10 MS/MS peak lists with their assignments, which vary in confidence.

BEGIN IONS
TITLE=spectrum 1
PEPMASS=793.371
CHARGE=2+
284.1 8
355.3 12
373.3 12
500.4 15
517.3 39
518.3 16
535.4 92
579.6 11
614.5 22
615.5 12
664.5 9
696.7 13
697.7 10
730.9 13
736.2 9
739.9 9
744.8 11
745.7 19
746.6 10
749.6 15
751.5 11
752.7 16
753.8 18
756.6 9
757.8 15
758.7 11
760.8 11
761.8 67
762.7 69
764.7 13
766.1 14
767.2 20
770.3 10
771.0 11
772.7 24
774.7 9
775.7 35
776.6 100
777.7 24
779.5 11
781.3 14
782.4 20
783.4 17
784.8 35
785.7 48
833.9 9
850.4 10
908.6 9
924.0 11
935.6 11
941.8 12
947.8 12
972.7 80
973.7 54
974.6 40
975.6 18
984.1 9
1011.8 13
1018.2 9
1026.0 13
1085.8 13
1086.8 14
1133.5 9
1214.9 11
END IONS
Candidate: [Acetyl]-ATSAQLPADEHM[Oxidation]TR (uncertain, 45%)
Fragment matches: 972.7 is y8 | 973.7 is y8 M+1 | 784.8 is prec-H2O++ | 614.5 is b6 | 782.4 is b8 | 373.3 is b4 | 355.3 is b4-H2O

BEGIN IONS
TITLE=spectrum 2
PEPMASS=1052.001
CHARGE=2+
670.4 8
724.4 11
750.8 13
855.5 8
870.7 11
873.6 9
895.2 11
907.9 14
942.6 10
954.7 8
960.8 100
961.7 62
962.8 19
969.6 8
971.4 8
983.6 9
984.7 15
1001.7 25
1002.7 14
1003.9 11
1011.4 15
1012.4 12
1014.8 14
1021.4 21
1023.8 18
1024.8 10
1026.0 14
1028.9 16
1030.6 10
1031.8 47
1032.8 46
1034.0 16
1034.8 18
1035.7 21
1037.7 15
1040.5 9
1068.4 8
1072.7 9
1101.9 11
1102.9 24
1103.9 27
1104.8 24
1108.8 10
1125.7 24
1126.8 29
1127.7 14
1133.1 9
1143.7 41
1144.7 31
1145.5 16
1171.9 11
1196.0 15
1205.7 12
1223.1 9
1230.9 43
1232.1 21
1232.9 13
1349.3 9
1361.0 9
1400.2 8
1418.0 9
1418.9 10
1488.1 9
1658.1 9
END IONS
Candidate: DAENGEAGEGAAAPTTLTTAQK (uncertain, 60%)
Fragment matches: 960.8 is y9 | 961.7 is y9 M+1 | 1031.8 is y10 | 1230.9 is y13 | 1143.7 is b13 | 1144.7 is b13 M+1 | 1001.7 is b11 | 1102.9 is y11 | 1125.7 is b13-H2O | 1002.7 is b11 M+1 | 1014.8 is y10-NH3 | 1072.7 is b12 | 873.6 is b9 | 983.6 is b11-H2O | 1488.1 is y16 | 670.4 is b7-NH3 | 855.5 is b9-H2O

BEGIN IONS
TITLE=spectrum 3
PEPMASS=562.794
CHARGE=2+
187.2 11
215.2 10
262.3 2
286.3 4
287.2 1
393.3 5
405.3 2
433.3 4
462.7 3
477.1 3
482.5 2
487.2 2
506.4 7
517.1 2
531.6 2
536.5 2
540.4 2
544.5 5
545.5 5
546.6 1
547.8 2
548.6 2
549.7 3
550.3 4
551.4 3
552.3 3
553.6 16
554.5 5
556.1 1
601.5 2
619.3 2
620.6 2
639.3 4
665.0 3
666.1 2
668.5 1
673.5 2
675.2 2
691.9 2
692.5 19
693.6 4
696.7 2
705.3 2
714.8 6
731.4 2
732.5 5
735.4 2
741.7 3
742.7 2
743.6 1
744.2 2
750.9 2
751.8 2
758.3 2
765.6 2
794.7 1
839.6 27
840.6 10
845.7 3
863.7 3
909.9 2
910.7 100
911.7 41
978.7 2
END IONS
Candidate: TLAFWLMDK (secure, 99%)
Chemical formula: C54H81N11O13S
Backbone bonds with an ion: 6 of 8
Fragment matches: 910.7 is y7 | 911.7 is y7 M+1 | 839.6 is y6 | 692.5 is y5 | 553.6 is prec-H2O++ | 187.2 is a2 | 840.6 is y6 M+1 | 215.2 is b2 | 506.4 is y4 | 393.3 is y3 | 732.5 is b6 | 433.3 is b4 | 286.3 is b3 | 693.6 is y5 M+1 | 863.7 is b7 | 601.5 is b5-H2O | 262.3 is y2

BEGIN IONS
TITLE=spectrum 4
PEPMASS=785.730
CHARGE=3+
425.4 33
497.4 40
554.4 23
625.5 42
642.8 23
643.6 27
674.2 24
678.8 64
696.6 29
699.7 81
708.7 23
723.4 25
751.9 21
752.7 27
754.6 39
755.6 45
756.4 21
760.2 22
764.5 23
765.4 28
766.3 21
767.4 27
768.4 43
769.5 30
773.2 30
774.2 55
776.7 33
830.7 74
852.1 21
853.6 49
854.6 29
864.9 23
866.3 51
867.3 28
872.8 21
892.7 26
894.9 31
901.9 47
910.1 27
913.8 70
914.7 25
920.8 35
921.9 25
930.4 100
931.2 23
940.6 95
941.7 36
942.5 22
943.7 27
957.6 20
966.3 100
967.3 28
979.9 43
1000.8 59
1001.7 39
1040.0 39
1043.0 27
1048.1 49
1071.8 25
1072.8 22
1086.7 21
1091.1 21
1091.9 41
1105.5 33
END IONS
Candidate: AIAAAVAQSPEFQAFAEDIFMK (probable, 90%)
Chemical formula: C108H163N25O32S
Backbone bonds with an ion: 12 of 21
Fragment matches: 966.3 is b19++ | 930.4 is y16++ | 830.7 is y14++ | 678.8 is b14++ | 1000.8 is y8 | 853.6 is y7 | 979.9 is y17++ | 497.4 is b6 | 1001.7 is y8 M+1 | 1040.0 is b20++ | 1105.5 is b21++ | 425.4 is y3 | 894.9 is y15++ | 854.6 is y7 M+1 | 696.6 is b8 | 765.4 is y6-NH3 or b9-H2O | 1071.8 is y9 | 674.2 is y11++ | 764.5 is y6-H2O | 751.9 is b15++ | 852.1 is b17++

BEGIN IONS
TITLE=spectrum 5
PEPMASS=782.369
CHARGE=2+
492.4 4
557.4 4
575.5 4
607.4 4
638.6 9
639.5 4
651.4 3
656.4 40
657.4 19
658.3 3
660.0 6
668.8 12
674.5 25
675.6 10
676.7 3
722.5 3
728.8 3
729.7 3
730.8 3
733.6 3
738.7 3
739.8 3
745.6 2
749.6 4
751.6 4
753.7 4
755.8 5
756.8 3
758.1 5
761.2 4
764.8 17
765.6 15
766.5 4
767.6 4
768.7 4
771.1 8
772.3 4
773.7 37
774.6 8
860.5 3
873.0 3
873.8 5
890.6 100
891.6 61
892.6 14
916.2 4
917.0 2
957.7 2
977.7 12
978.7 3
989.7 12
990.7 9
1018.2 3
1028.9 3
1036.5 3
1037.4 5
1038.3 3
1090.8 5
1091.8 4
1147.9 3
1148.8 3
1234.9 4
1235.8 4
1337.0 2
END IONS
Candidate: VETSGTVPWDSGNSK (secure, 99%)
Chemical formula: C66H102N18O26
Backbone bonds with an ion: 5 of 14
Fragment matches: 890.6 is y8 | 891.6 is y8 M+1 | 656.4 is b7-H2O | 773.7 is prec-H2O++ | 674.5 is b7 | 657.4 is b7-H2O M+1 | 989.7 is y9 | 675.6 is b7 M+1 | 990.7 is y9 M+1 | 1090.8 is y10 | 557.4 is b6-H2O | 492.4 is y5 | 607.4 is y6 | 753.7 is b8-H2O | 1091.8 is y10 M+1 | 575.5 is b6 | 957.7 is b9

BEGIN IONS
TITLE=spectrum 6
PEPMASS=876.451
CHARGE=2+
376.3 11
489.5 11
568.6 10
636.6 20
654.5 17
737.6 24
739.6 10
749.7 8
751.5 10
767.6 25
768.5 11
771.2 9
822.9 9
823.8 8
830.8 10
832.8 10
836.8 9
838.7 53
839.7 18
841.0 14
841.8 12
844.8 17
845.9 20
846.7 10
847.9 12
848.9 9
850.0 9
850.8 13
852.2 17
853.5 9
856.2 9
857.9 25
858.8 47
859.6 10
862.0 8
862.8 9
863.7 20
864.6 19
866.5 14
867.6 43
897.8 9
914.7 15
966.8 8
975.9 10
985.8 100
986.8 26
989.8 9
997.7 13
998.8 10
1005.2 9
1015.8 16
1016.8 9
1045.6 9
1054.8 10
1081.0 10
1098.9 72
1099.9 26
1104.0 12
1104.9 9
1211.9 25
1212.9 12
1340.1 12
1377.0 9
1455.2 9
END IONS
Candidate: APEDQLLFTTFIGGSR (secure, 99%)
Chemical formula: C79H122N20O25
Backbone bonds with an ion: 9 of 15
Fragment matches: 985.8 is y9 | 1098.9 is y10 | 838.7 is y8 | 867.6 is prec-H2O++ | 986.8 is y9 M+1 | 1099.9 is y10 M+1 | 767.6 is b7 | 1211.9 is y11 | 737.6 is y7 | 636.6 is y6 | 839.7 is y8 M+1 | 654.5 is b6 | 1015.8 is b9 | 914.7 is b8 | 997.7 is b9-H2O | 1340.1 is y12 | 1212.9 is y11 M+1 | 376.3 is y4 | 768.5 is b7 M+1 | 489.5 is y5 | 998.8 is b9-H2O M+1 | 739.6 is a7 | 1377.0 is b12 | 1016.8 is b9 M+1 | 749.7 is b7-H2O

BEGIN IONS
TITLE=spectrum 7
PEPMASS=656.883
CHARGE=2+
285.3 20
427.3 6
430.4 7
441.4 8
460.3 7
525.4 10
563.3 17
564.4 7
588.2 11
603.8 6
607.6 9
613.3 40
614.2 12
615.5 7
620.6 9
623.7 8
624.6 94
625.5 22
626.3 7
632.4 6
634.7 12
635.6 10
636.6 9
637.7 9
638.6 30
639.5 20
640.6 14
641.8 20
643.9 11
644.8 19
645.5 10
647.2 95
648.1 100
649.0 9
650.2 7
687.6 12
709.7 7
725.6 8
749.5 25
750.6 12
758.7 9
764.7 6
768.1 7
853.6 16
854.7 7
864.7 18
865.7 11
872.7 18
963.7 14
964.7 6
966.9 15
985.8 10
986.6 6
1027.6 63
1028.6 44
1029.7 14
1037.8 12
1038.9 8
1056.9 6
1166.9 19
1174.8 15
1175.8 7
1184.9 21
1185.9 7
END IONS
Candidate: KGAALNAVQIAEK (secure, 99%)
Chemical formula: C57H101N17O18
Backbone bonds with an ion: 11 of 12
Fragment matches: 648.1 is prec-H2O++ | 1184.9 is y12 | 1166.9 is b12 | 872.7 is y8 | 853.6 is b9 | 966.9 is b10 | 687.6 is y6 | 1037.8 is b11 | 985.8 is y9 | 758.7 is y7 | 725.6 is b8 | 441.4 is b5 | 1185.9 is y12 M+1 | 460.3 is y4 | 1056.9 is y10 | 986.6 is y9 M+1

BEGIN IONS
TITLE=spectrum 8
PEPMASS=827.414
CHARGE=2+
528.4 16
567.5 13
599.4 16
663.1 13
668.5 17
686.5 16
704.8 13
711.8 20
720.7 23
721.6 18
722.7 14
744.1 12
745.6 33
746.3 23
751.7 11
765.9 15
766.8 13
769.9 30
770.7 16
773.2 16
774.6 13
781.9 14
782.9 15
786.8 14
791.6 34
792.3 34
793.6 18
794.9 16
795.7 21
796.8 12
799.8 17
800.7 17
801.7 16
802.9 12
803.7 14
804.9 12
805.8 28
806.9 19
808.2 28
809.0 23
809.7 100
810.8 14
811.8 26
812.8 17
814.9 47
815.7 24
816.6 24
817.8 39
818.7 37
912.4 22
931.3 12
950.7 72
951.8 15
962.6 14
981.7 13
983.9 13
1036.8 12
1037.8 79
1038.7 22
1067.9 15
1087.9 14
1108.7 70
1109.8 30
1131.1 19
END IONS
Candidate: TISMLASPNATASDFK (probable, 90%)
Chemical formula: C71H116N18O25S
Backbone bonds with an ion: 6 of 15
Fragment matches: 1037.8 is y10 | 950.7 is y9 | 1108.7 is y11 | 1109.8 is y11 M+1 | 720.7 is y14++ | 1038.7 is y10 M+1 | 668.5 is y6 | 528.4 is b5-H2O | 599.4 is b6-H2O | 686.5 is b7-H2O | 951.8 is y9 M+1 | 567.5 is y5

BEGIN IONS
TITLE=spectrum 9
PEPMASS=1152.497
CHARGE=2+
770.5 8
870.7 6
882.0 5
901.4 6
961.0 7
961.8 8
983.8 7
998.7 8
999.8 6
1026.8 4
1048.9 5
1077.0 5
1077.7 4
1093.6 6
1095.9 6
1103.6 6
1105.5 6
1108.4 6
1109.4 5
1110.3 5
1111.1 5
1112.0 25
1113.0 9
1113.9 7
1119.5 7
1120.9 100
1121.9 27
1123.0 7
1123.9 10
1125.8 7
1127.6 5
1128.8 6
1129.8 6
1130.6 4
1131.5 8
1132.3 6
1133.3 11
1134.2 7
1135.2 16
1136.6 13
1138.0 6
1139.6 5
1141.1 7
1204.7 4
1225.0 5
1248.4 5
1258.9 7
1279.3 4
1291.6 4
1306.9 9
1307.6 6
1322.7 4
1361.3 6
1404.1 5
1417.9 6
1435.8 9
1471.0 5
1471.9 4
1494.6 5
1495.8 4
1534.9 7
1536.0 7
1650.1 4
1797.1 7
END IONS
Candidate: HAGEIFDVEEEM[Oxidation]GSFNTYGR (probable, 90%)
Chemical formula: C99H142N26O36S
Backbone bonds with an ion: 3 of 19
Fragment matches: 1306.9 is y11 | 1435.8 is y12 | 998.7 is b9 | 770.5 is b7 | 1534.9 is y13 | 1536.0 is y13 M+1 | 999.8 is b9 M+1

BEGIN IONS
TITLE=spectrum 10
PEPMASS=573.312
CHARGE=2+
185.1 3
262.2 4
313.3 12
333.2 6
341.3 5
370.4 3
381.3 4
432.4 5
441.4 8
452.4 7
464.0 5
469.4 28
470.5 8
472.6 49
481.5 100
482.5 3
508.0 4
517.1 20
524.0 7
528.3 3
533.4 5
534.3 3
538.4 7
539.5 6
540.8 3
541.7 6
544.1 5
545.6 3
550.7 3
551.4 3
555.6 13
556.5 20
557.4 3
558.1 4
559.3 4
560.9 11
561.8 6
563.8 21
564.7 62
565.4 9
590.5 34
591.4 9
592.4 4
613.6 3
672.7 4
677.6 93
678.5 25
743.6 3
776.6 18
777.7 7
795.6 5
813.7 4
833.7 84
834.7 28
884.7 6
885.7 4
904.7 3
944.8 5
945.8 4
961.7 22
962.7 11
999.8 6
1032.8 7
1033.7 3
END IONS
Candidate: IAQGVSGTVADK (secure, 99%)
Chemical formula: C48H84N14O18
Backbone bonds with an ion: 11 of 11
Fragment matches: 481.5 is y10++ | 677.6 is y7 | 833.7 is y9 | 564.7 is prec-H2O++ | 472.6 is y10-H2O++ | 590.5 is y6 | 469.4 is b5 | 834.7 is y9 M+1 | 678.5 is y7 M+1 | 961.7 is y10 | 556.5 is b6 | 517.1 is y11++ | 776.6 is y8 | 313.3 is b3 | 962.7 is y10 M+1 | 591.4 is y6 M+1 | 470.5 is b5 M+1 | 441.4 is a5 | 538.4 is b6-H2O | 777.7 is y8 M+1 | 452.4 is b5-NH3 | 1032.8 is y11 | 999.8 is b11 | 333.2 is y3 | 884.7 is b10 | 533.4 is y5 | 432.4 is y4 | 795.6 is b9-H2O | 813.7 is b9 | 885.7 is b10 M+1 | 262.2 is y2 | 370.4 is b4 | 557.4 is b6 M+1 | 1033.7 is y11 M+1 | 613.6 is b7

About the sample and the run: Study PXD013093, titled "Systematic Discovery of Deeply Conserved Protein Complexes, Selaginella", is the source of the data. The origin of the sample is Selaginella moellendorffii. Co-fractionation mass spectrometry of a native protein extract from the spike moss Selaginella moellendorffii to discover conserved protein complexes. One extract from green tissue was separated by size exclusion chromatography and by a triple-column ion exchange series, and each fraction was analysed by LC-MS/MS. The proteins underwent trypsin digestion. The mass spectrometer was Orbitrap Fusion Lumos. Expect fragment mass errors of up to 0.5 m/z.